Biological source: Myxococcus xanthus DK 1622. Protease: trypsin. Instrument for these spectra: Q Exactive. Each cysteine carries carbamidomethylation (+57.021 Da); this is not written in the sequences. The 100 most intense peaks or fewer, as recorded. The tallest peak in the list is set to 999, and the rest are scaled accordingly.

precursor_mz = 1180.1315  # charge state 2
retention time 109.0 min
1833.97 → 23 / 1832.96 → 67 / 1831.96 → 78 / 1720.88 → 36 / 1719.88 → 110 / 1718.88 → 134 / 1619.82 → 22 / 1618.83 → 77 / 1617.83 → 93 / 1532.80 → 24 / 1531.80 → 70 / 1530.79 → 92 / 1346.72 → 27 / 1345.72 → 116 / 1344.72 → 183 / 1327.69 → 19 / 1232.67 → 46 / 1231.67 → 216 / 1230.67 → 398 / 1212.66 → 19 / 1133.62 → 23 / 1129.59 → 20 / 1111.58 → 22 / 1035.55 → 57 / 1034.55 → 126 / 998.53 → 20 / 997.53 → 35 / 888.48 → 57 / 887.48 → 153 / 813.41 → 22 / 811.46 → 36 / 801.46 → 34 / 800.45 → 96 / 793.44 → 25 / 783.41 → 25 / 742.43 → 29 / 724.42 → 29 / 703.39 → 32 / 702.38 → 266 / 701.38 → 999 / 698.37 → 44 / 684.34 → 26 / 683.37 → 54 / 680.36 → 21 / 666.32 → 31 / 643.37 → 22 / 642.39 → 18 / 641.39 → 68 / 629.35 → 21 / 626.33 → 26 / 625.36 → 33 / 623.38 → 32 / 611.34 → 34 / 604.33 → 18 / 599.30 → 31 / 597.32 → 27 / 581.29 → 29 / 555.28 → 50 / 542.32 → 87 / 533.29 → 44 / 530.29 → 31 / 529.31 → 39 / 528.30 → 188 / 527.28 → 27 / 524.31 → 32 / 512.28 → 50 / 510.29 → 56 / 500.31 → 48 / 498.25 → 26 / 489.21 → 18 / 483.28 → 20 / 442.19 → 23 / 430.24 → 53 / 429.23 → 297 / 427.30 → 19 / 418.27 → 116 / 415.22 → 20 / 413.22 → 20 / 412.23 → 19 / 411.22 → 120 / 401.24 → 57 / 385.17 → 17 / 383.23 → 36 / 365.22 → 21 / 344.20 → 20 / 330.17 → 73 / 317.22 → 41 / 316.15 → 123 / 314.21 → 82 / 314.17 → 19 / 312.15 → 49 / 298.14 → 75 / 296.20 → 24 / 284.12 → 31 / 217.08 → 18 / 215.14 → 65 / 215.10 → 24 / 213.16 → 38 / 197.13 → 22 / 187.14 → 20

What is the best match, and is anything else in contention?
VDTLVITSWNPVFSVPADTGLK
Conf.: very strong

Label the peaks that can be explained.
* 187.14 = internal TL-28
* 197.13 = internal PV
* 213.16 = internal LV
* 215.10 = b2
* 215.14 = internal TL
* 217.08 = internal DT
* 284.12 = internal PAD
* 296.20 = internal TLV-18
* 298.14 = b3-18
* 312.15 = internal DTL-18
* 314.21 = internal TLV
* 316.15 = b3
* 317.22 = y3
* 330.17 = internal DTL
* 344.20 = internal PVF
* 385.17 = internal PADT
* 401.24 = y4-17
* 411.22 = b4-18
* 412.23 = b4-18 isotope
* 418.27 = y4
* 429.23 = b4
* 430.24 = b4 isotope
* 442.19 = internal PADTG
* 489.21 = internal TSWN
* 500.31 = a5
* 510.29 = b5-18
* 528.30 = b5
* 529.31 = b5 isotope
* 533.29 = y5
* 555.28 = internal PADTGL
* 604.33 = y6
* 623.38 = b6-18
* 641.39 = b6
* 642.39 = b6 isotope
* 683.37 = y7-18
* 701.38 = y7
* 702.38 = y7 isotope
* 703.39 = y7 2nd isotope
* 724.42 = b7-18
* 742.43 = b7
* 800.45 = y8
* 801.46 = y8 isotope
* 811.46 = b8-18
* 887.48 = y9
* 888.48 = y9 isotope
* 997.53 = b9-18
* 998.53 = b9-18 isotope
* 1034.55 = y10
* 1035.55 = y10 isotope
* 1111.58 = b10-18
* 1129.59 = b10
* 1133.62 = y11
* 1212.66 = y12-18
* 1230.67 = y12
* 1231.67 = y12 isotope
* 1232.67 = y12 2nd isotope
* 1327.69 = y13-17
* 1344.72 = y13
* 1345.72 = y13 isotope
* 1346.72 = y13 2nd isotope
* 1530.79 = y14
* 1531.80 = y14 isotope
* 1532.80 = y14 2nd isotope
* 1617.83 = y15
* 1618.83 = y15 isotope
* 1619.82 = y15 2nd isotope
* 1718.88 = y16
* 1719.88 = y16 isotope
* 1720.88 = y16 2nd isotope
* 1831.96 = y17
* 1832.96 = y17 isotope
* 1833.97 = y17 2nd isotope

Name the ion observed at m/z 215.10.
m/z 215.10 = b2; the first 2 residues (VD), charge 1+.

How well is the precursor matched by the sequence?
That is an error of +0.6 ppm, since the calculated m/z is 1180.1308.

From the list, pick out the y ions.
y3, y4, y5, y6, y7, y8, y9, y10, y11, y12, y13, y14, y15, y16 and y17.

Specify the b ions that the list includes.
b2, b3, b4, b5, b6, b7 and b10.